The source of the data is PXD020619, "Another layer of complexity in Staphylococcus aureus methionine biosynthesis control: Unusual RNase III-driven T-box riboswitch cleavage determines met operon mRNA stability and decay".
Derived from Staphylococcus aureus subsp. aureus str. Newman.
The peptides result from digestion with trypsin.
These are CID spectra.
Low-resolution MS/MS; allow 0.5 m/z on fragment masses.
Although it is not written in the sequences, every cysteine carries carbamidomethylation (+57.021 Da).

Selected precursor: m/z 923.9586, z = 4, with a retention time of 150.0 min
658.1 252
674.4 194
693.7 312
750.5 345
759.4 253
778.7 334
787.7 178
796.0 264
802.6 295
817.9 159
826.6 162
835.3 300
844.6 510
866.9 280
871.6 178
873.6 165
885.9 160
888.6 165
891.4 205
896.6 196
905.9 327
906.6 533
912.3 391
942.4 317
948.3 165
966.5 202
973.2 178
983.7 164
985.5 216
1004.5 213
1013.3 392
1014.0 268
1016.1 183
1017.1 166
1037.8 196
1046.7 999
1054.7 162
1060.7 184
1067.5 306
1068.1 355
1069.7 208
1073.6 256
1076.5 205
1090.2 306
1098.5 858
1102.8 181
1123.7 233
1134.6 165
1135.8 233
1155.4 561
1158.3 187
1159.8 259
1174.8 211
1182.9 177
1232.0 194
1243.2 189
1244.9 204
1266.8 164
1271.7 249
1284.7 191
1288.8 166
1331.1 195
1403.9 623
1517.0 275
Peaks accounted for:
1098.5: y20 2+
1013.3: y18 2+
778.7: b15 2+
693.7: b13 2+
658.1: b12 2+
1069.7: y19 2+
1158.3: b22 2+
1134.6: y10-H2O
Ranking:
- RGITEADASINWALGLMNEGSQIIDNTTNLFGDR [possible, 60%]
- anything else [possible, 40%]
Precursor neutral mass: 3691.805 Da